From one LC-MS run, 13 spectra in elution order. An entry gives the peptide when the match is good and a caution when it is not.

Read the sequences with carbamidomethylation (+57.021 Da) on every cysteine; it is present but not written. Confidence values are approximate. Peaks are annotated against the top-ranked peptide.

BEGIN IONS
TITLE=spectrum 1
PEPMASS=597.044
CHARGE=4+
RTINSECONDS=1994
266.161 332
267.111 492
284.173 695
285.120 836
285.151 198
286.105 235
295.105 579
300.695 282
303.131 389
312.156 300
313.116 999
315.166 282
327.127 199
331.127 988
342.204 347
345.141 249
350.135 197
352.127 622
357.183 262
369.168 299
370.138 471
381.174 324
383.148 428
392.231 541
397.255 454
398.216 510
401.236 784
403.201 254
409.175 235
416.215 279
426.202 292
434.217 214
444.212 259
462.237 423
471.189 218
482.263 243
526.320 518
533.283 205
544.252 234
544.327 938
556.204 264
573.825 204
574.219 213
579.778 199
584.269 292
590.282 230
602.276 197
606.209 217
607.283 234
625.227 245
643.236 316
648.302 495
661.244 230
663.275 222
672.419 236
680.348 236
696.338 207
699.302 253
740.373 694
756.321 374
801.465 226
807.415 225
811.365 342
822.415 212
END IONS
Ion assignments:
  284.173 y2+
  397.255 y3+
  544.327 y4+
  672.419 y5+
  801.465 y6+
  401.236 y6++
  331.127 b4+
  574.219 b7+
  661.244 b8+
  266.161 y2-H2O+
  526.320 y4-H2O+
  392.231 y6-H2O++
  313.116 b4-H2O+
  370.138 b5-H2O+
  556.204 b7-H2O+
  643.236 b8-H2O+
  756.321 b9-H2O+
  303.131 a4+
  315.166 int(GEK)
  345.141 int(TGGE)
  350.135 int(YGE)
  444.212 int(ADEK)
  462.237 int(GEKF)
Peptide: GN[+0.9840]GTGGESIYGEKFADEKFIHK 85%
Molecular formula: C106H157N27O36
Explained intensity: 45%
Organism: Hordeum vulgare

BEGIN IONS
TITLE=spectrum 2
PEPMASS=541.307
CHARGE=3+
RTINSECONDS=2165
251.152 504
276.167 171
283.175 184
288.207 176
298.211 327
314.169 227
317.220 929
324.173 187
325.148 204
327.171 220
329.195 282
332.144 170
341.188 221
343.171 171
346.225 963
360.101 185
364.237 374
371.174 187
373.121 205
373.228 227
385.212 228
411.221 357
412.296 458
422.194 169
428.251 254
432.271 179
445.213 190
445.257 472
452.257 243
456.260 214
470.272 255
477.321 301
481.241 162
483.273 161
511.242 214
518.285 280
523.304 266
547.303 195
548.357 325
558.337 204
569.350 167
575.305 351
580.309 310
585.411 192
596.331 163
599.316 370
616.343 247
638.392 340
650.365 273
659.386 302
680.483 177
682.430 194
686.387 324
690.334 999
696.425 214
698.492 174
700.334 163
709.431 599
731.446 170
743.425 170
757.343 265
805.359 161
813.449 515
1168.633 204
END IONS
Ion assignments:
  317.220 y3+
  575.305 y5+
  690.334 y6+
  805.359 y7+
  481.241 y8++
  686.387 y12++
  251.152 b2+
  364.237 b3+
  477.321 b4+
  548.357 b5+
  428.251 y4-H2O+
  346.225 b3-H2O+
  580.309 b10-NH3++
  456.260 int(AIRN[+0.9840])
Peptide: HLLLAIRN[+0.9840]DEEIGK 80% / HLLLAIRN[+0.9840]DEELGK 15%

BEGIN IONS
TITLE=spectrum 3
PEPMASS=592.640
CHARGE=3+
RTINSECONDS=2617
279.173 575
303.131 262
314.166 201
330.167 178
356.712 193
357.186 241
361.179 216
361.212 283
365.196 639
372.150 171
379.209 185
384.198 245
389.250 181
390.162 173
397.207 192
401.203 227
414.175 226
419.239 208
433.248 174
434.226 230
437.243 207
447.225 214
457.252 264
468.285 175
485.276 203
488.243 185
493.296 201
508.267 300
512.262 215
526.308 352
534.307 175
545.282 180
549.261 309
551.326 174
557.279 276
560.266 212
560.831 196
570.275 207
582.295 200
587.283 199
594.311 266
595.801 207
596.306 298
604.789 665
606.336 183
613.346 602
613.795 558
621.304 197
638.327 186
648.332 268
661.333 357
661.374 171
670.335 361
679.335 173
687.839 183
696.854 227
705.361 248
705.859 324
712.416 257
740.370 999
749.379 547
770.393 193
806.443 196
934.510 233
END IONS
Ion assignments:
  279.173 y2+
  437.243 y4+
  770.393 y15++
  365.196 b3+
  493.296 b4+
  570.275 b11++
  613.795 b12++
  670.335 b13++
  705.859 b14++
  749.379 b15++
  419.239 y4-H2O+
  604.789 b12-H2O++
  661.333 b13-H2O++
  696.854 b14-H2O++
  740.370 b15-H2O++
  303.131 int(STN)
  390.162 int(STNS)
Peptide: VHQKGGETSTNSIASIF 99%
Molecular formula: C76H122N22O27
Explained intensity: 39%
Specificity: one end was not made by the enzyme

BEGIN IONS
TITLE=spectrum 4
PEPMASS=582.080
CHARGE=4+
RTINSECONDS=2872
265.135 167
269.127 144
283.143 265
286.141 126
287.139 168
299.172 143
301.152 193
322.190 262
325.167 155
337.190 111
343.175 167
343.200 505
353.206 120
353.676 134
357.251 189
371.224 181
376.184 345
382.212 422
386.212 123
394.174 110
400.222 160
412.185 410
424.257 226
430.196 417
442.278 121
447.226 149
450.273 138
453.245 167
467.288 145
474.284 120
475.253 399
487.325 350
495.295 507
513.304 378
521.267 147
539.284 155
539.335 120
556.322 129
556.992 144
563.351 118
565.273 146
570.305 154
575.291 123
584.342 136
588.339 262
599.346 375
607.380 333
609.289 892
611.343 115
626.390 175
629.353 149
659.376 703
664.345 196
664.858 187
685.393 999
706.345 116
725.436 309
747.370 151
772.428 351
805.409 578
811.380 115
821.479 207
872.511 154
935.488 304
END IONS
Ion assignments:
  357.251 y3+
  872.511 y7+
  599.346 y10++
  664.858 y11++
  513.304 b6+
  626.390 b7+
  495.295 b6-H2O+
Peptide: LLGGATIASGGVMPN[+0.9840]IHQHLLPK 75%

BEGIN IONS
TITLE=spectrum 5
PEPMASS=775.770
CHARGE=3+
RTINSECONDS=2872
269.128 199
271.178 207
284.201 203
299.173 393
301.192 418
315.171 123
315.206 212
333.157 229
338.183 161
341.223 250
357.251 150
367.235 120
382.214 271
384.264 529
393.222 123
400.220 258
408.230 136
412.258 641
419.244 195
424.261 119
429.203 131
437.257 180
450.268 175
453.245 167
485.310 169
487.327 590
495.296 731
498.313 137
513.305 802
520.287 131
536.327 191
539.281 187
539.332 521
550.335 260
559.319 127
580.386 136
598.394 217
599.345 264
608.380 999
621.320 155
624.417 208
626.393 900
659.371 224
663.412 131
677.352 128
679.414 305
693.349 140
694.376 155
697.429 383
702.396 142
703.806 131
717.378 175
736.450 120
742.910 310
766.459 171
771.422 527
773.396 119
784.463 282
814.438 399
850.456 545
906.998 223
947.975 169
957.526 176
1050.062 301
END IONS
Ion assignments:
  357.251 y3+
  736.450 y6+
  437.257 y7++
  599.345 y10++
  742.910 y13++
  771.422 y14++
  850.456 y16++
  906.998 y17++
  957.526 y18++
  1050.062 y21++
  284.201 b3+
  341.223 b4+
  412.258 b5+
  513.305 b6+
  626.393 b7+
  697.429 b8+
  784.463 b9+
  495.296 b6-H2O+
  608.380 b7-H2O+
  679.414 b8-H2O+
  766.459 b9-H2O+
  384.264 a5+
  485.310 a6+
  598.394 a7+
  299.173 int(LGGA)
Peptide: LLGGATIASGGVMPNIHQ[+0.9840]HLLPK 50% / LLGGATIASGGVMPN[+0.9840]IHQHLLPK 40%
Organism: Hordeum vulgare

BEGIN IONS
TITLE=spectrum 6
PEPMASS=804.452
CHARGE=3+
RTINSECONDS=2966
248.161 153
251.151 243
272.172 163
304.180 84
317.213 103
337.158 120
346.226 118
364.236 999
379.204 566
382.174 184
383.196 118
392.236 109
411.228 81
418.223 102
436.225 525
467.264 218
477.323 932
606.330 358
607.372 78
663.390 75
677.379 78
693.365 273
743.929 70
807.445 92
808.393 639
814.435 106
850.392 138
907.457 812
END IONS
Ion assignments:
  248.161 y2+
  379.204 y3+
  436.225 y4+
  606.330 y6+
  693.365 y7+
  808.393 y8+
  907.457 y9+
  251.151 b2+
  364.236 b3+
  477.323 b4+
  346.226 b3-H2O+
  743.929 b14-H2O++
Peptide: IHIIPDKATSTLTIVDSGIGMTK 90%
Molecular formula: C106H183N27O34S
Explained intensity: 75%
Specificity: one end was not made by the enzyme

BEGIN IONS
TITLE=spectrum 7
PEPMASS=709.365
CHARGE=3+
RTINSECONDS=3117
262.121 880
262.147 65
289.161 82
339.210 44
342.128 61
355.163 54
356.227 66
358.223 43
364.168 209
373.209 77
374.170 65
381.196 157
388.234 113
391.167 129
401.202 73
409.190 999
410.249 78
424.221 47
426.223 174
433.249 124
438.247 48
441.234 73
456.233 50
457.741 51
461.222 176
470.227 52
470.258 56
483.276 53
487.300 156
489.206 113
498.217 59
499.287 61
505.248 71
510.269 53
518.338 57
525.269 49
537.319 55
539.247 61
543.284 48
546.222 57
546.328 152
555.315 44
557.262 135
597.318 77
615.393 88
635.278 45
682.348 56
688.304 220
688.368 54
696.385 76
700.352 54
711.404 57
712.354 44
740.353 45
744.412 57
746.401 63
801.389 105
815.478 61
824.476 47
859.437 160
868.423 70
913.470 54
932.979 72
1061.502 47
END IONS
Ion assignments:
  289.161 y2+
  388.234 y3+
  487.300 y4+
  615.393 y5+
  815.478 y7+
  746.401 y13++
  859.437 y15++
  932.979 y16++
  262.121 b2+
  409.190 b3+
  635.278 b5+
  537.319 y9-H2O++
  489.206 b4-NH3+
  381.196 a3+
  374.170 int(FPE)
Peptide: FNFPEN[+0.9840]GVELYAEKVVNR 70%

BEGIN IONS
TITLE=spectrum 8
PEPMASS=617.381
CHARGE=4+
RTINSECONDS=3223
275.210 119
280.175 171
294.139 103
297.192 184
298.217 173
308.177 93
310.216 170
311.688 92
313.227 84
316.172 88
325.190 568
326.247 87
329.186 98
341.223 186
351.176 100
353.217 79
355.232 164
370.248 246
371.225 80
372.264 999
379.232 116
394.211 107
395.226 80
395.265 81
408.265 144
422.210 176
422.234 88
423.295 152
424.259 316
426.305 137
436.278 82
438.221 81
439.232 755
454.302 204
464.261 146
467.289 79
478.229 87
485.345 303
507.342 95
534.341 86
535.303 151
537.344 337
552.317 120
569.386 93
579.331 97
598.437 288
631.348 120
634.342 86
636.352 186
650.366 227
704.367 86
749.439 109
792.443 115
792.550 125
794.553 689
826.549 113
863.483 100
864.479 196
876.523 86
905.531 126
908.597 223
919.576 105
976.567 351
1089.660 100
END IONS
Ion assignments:
  275.210 y2+
  372.264 y3+
  485.345 y4+
  598.437 y5+
  794.553 y7+
  908.597 y8+
  355.232 y3-NH3+
  310.216 b3-H2O+
  325.190 int(INP)
  326.247 int(VLL)
  424.259 int(INPV)
Peptide: LLTGVTIAHGGVLPN[+0.9840]INPVLLPKK via the M+1 peak 80%

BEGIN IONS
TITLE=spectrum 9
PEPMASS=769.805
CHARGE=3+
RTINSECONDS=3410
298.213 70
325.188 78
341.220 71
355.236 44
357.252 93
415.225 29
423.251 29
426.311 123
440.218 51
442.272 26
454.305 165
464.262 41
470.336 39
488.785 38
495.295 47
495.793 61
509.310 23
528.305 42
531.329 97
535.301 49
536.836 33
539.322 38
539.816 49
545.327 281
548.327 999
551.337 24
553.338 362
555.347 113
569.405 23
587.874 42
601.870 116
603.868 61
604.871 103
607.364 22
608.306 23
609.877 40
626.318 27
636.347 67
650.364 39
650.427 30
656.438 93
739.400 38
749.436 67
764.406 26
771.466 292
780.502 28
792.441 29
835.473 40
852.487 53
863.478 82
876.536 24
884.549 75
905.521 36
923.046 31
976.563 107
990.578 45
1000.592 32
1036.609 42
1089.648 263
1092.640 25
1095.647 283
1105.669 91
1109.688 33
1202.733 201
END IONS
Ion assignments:
  357.252 y3+
  470.336 y4+
  569.405 y5+
  780.502 y7+
  1105.669 y10+
  553.338 y10++
  609.877 y11++
  298.213 b3+
  355.236 b4+
  454.305 b5+
  555.347 b6+
  876.536 b9+
  990.578 b11+
  495.793 b11++
  1089.648 b12+
  545.327 b12++
  1202.733 b13+
  601.870 b13++
  650.427 b7-H2O+
  426.311 a5+
  325.188 int(INP)
  341.220 int(LAGV)
  440.218 int(PN[+0.9840]IN)
Peptide: LLAGVTIAHGGVIPN[+0.9840]INPVLLPK 65% / LLAGVTIAHGGVLPN[+0.9840]INPVLLPK 30%

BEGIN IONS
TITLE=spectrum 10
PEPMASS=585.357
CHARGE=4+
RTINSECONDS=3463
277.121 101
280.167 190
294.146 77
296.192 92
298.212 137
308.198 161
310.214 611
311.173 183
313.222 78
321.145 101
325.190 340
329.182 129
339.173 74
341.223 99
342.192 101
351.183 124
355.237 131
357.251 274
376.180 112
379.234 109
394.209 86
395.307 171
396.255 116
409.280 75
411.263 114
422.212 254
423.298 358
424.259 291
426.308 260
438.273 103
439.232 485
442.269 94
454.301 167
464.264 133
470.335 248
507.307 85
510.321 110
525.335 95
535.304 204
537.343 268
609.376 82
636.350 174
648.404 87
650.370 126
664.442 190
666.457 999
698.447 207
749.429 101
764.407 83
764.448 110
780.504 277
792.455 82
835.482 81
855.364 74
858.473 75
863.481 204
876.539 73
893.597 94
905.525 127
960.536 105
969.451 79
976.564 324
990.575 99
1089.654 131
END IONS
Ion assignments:
  357.251 y3+
  470.335 y4+
  666.457 y6+
  780.504 y7+
  698.447 b7+
  310.214 b3-H2O+
  311.173 int(NPV)
  325.190 int(INP)
  423.298 int(PVLL)
  424.259 int(INPV)
Peptide: LLTGVTIAHGGVLPN[+0.9840]INPVLLPK via the M+1 peak 65% / LLTGVTIAHGGVLPNINPVLLPK via the M+2 peak 10%

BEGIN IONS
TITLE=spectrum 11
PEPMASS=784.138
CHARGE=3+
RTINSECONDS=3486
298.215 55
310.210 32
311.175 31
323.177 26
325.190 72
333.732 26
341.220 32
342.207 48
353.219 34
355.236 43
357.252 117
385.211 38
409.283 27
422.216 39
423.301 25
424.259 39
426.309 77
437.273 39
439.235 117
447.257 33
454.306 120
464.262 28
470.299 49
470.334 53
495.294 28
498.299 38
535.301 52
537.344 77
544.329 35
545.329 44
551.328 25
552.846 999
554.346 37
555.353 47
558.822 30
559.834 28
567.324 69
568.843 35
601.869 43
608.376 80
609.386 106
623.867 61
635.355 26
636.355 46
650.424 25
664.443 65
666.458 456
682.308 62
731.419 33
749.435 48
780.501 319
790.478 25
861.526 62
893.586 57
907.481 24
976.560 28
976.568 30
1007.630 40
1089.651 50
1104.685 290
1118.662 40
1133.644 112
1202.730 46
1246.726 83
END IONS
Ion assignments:
  357.252 y3+
  470.334 y4+
  666.458 y6+
  333.732 y6++
  780.501 y7+
  893.586 y8+
  1007.630 y9+
  1104.685 y10+
  552.846 y10++
  609.386 y11++
  342.207 b3+
  498.299 b5+
  1133.644 b12+
  567.324 b12++
  1246.726 b13+
  623.867 b13++
  544.329 y10-NH3++
  470.299 a5+
  311.175 int(NPV)
  325.190 int(IPN)
  423.301 int(PVLL)
  424.259 int(VIPN)
  439.235 int(PNIN)
  635.355 int(PNINPV)
Peptide: [+27.9949]-LLSGVTIAHGGVIPNINPVLLPK 35%

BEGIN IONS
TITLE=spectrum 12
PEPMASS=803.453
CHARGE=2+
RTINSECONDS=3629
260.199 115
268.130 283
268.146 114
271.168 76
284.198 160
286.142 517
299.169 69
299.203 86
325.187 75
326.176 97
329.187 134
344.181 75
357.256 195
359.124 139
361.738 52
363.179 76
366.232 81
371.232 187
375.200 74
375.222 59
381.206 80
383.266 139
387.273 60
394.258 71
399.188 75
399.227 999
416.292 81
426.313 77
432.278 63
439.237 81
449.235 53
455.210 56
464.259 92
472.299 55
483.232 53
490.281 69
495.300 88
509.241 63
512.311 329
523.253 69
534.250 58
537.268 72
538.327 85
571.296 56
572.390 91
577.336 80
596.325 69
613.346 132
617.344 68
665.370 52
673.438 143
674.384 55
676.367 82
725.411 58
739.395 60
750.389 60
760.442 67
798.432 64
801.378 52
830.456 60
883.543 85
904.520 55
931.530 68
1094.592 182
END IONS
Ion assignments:
  260.199 y2+
  416.292 y4+
  572.390 y5+
  673.438 y6+
  931.530 y8+
  1094.592 y9+
  286.142 b3+
  399.227 b4+
  512.311 b5+
  268.130 b3-H2O+
  371.232 a4+
  284.198 int(GLI)
Peptide: [+27.9949]-ISGLIYEETRGVLK 90%
Molecular formula: C72H120N18O23
Explained intensity: 44%

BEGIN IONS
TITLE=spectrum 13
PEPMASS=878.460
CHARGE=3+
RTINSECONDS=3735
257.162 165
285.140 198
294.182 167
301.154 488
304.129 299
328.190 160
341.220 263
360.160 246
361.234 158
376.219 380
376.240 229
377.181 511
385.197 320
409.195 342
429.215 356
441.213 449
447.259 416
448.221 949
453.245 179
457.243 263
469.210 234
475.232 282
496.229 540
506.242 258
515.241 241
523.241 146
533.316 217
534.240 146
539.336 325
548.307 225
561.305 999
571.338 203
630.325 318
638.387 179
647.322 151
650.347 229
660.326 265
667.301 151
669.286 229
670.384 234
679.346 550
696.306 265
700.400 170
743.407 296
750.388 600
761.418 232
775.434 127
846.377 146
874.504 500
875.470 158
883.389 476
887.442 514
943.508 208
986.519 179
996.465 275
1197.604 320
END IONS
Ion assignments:
  376.219 y3+
  447.259 y4+
  548.307 y5+
  679.346 y6+
  750.388 y7+
  887.442 y8+
  986.519 y9+
  660.326 y12++
  328.190 b3+
  257.162 y2-H2O+
Peptide: VIN[+0.9840]DRFGIVEGLMTTVHAMTATQK 90%
Molecular formula: C114H189N31O36S2
Explained intensity: 20%
Organism: Hordeum vulgare

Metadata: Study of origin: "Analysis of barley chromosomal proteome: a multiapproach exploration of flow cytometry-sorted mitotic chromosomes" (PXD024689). The sample was sourced from Hordeum vulgare. The study characterises the proteome of barley mitotic metaphase chromosomes purified by flow cytometric sorting, testing several nuclease-assisted protein extraction and peptide fractionation protocols. Enrichment of chromosomal proteins was assessed against the original root-tip homogenate and the chromosome-depleted fraction. Conditions of this sample: strain: Morex. Protease used: trypsin. Acquisition was done on maXis.